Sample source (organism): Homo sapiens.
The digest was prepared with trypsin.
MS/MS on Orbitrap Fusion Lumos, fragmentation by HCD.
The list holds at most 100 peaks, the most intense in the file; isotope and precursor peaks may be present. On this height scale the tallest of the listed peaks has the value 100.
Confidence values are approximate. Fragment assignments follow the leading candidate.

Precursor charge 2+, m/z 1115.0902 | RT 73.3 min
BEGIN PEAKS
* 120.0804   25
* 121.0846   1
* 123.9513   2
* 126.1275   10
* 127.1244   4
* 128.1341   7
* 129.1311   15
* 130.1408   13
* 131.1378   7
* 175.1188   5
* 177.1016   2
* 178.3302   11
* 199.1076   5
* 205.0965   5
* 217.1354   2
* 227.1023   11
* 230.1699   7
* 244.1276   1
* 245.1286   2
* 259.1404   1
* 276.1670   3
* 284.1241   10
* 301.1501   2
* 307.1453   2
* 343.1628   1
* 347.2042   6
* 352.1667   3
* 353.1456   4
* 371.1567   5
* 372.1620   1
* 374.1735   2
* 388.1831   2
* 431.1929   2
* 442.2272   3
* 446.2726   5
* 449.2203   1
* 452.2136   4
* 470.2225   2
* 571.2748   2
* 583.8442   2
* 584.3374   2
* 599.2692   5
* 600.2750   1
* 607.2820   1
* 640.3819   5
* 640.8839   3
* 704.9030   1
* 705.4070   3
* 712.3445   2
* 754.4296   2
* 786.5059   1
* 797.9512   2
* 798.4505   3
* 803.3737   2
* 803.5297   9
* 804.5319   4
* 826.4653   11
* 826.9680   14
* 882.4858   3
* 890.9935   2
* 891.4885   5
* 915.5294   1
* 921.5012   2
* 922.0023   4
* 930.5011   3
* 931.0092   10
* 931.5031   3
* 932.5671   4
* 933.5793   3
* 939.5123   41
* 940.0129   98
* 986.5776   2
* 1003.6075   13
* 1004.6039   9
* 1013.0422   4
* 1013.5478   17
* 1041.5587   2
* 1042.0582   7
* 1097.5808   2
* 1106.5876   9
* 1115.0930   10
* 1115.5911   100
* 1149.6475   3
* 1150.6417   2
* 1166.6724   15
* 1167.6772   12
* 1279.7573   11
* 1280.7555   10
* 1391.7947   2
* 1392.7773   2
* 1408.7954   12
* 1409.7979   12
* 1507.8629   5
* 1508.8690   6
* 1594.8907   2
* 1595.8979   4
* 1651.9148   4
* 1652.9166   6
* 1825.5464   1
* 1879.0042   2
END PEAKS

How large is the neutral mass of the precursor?
2228.166 Da = 2 × (m/z − 1.00728).

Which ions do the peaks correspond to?
y1 +R	175.12
y2 +T	276.17
y3 +A	347.20
y4 +V	446.27
y5 +K[+229.1629]	803.53
y6 +E	932.57
y7 +A	1003.61
y8 +Y	1166.67
y9 +L	1279.76
y9 2+	640.38
y10 +E	1408.80
y10 2+	704.90
y11 +V	1507.86
y11 2+	754.43
y12 +S	1594.89
y12 2+	797.95
y13 +G	1651.91
y13 2+	826.47
y14 2+ +E	890.99
y15 2+ +P	939.51
y16 2+ +F	1013.04
y17 2+ +G	1041.56
b2 +FG	205.10
b3 +F	352.17
b4 +P	449.22
y2-NH3	259.14
y5-NH3	786.51
y7-NH3	986.58
y8-NH3	1149.65
y15-H2O 2+	930.50
y15-NH3 2+	931.01
b8-H2O	803.37
a2	177.10
precursor-NH3 2+	1106.59
precursor 2+	1115.09
internal PE-CO	199.11
internal FP-CO	217.14
internal PE	227.10
internal GSV	244.13
internal FP	245.13
internal PEG	284.12
internal PEGS	371.16
internal FPE	374.17
internal GFPE	431.19
internal PEGSV	470.22
internal PEGSVE	599.27
immonium F	120.08
whole tag	230.17
tag reporter	126.13
tag reporter	127.12
tag reporter	128.13
tag reporter	129.13
tag reporter	130.14
tag reporter	131.14
immonium F iso1	121.08
internal PEGS iso1	372.16
internal PEGSVE iso1	600.28
y9 2+ iso1	640.88
y12 2+ iso1	798.45
y5 iso1	804.53
y13 2+ iso1	826.97
y15-NH3 2+ iso1	931.50
y7 iso1	1004.60
y8-NH3 iso1	1150.64
y8 iso1	1167.68
y9 iso1	1280.76
y10 iso1	1409.80
y11 iso1	1508.87
y12 iso1	1595.90
y13 iso1	1652.92

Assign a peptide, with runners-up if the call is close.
{"FGFPEGSVELYAEK[+229.1629]VATR": 0.99}

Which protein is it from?
Small ribosomal subunit protein uS3 (RPS3, P23396), residues 77 to 94.

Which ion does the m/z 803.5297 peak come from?
At m/z 803.5297: y5, corresponding to the last 5 residues (KVATR), charge 1+.

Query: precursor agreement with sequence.
That is an error of -1.0 ppm, since the calculated m/z is 1115.0913.

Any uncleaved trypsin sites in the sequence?
Yes; the enzyme missed 1, after K14.